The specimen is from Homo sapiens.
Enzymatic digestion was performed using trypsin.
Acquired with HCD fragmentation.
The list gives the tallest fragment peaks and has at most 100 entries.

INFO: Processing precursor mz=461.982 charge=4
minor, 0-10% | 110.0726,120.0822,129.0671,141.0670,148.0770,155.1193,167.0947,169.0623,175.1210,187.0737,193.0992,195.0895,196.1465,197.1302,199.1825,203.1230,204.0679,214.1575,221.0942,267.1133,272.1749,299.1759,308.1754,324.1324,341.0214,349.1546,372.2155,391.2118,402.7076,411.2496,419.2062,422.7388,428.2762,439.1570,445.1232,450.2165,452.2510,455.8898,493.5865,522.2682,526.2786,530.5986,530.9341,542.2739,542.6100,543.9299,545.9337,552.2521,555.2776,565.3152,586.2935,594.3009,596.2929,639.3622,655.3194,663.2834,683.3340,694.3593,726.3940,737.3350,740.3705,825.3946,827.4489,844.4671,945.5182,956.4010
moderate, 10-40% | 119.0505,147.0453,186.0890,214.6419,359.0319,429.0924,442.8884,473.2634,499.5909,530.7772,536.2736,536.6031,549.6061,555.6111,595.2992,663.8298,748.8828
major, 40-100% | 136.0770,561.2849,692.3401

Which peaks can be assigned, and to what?
175.1210 = y1; 272.1749 = y2; 428.2762 = y3; 214.6419 = y3^2; 372.2155 = y6^2; 844.4671 = y7; 422.7388 = y7^2; 945.5182 = y8; 473.2634 = y8^2; 530.7772 = y9^2; 595.2992 = y10^2; 663.8298 = y11^2; 442.8884 = y11^3; 692.3401 = y12^2; 748.8828 = y13^2; 499.5909 = y13^3; 542.2739 = y14^3; 561.2849 = y15^3; 221.0942 = b2; 349.1546 = b3; 411.2496 = y3-NH3; 526.2786 = y4-NH3; 639.3622 = y5-NH3; 726.3940 = y6-NH3; 827.4489 = y7-NH3; 522.2682 = y9-NH3^2; 586.2935 = y10-H2O^2; 655.3194 = y11-NH3^2; 683.3340 = y12-H2O^2; 740.3705 = y13-NH3^2; 193.0992 = a2; 167.0947 = int. GH-CO; 186.0890 = int. GQ; 195.0895 = int. GH; 267.1133 = int. HE; 299.1759 = int. GQL; 308.1754 = int. LGH; 324.1324 = int. GHE; 110.0726 = imm(H); 136.0770 = imm(Y); 542.6100 = y14^3+i

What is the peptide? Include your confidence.
1. YGQLGHEDTTSLDRPR (secure, 99%)

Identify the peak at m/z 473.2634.
Ion: y8^2. m/z: 473.2634. Corresponds to the last 8 residues (TTSLDRPR), charge 2+.

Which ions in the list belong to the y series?
y1, y2, y3, y6, y7, y8, y9, y10, y11, y12, y13, y14 and y15.

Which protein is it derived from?
RCC1 domain-containing protein 1 (RCCD1, A6NED2), residues 329 to 344.